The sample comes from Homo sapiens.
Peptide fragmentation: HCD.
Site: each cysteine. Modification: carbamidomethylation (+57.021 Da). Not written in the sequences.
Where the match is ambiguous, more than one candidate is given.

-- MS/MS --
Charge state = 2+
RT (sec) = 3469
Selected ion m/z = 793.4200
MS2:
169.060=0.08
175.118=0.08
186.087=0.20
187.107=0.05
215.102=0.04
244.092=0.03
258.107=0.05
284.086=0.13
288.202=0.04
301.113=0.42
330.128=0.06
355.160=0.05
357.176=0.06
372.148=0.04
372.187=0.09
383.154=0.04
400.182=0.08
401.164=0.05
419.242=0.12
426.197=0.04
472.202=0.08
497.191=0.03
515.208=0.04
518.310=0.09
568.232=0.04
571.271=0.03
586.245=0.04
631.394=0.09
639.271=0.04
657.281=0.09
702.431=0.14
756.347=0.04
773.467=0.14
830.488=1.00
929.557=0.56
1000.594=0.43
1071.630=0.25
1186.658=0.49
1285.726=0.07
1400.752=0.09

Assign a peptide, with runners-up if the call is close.
GQDVDAAVGAALVMLR [99%]

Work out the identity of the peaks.
169.06 = b2-NH3, 175.12 = y1, 186.09 = b2, 187.11 = int(DV-CO), 215.10 = int(DV), 244.09 = int(QD), 258.11 = int(DAA), 284.09 = b3-NH3, 288.20 = y2, 301.11 = b3, 330.13 = int(DVD), 357.18 = int(VDAA), 372.19 = a4, 383.15 = b4-NH3, 400.18 = b4, 401.16 = int(DVDA), 419.24 = y3, 515.21 = b5, 518.31 = y4, 568.23 = b6-H2O, 586.25 = b6, 631.39 = y5, 639.27 = b7-H2O, 657.28 = b7, 702.43 = y6, 756.35 = b8, 773.47 = y7, 830.49 = y8, 929.56 = y9, 1000.59 = y10, 1071.63 = y11, 1186.66 = y12, 1285.73 = y13, 1400.75 = y14

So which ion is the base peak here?
The peak at m/z 830.488 is y8: the last 8 residues (GAALVMLR), charge 1+.

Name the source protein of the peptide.
Sedoheptulokinase (SHPK, Q9UHJ6), residues 455 to 470.